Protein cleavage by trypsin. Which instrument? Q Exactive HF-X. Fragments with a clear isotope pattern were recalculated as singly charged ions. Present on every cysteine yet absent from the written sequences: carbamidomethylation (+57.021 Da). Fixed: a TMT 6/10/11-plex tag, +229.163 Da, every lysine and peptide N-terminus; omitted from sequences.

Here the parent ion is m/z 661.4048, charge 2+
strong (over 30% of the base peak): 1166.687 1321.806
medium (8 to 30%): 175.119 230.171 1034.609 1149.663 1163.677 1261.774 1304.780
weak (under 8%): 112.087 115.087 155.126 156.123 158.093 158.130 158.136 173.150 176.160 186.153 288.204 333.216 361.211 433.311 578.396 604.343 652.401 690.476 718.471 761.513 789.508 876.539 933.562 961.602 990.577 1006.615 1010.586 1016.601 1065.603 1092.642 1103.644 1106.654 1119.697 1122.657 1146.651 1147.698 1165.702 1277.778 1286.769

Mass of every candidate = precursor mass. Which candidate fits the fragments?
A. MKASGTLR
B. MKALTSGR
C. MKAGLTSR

Final answer: A, MKASGTLR.

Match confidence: 0.99
Labelled peaks:
112.087 → Imm-R-NH3
158.093 → y1-NH3+
175.119 → y1+
230.171 → cleaved tag
288.204 → y2+
333.216 → a1+
361.211 → b1+
604.343 → y6+
652.401 → prec-H2O++
690.476 → a2+
718.471 → b2+
761.513 → a3+
789.508 → b3+
876.539 → b4+
933.562 → b5+
961.602 → y7+
1006.615 → a6+
1016.601 → b6-H2O+
1034.609 → b6+
1119.697 → a7+
1147.698 → b7+
1321.806 → prec+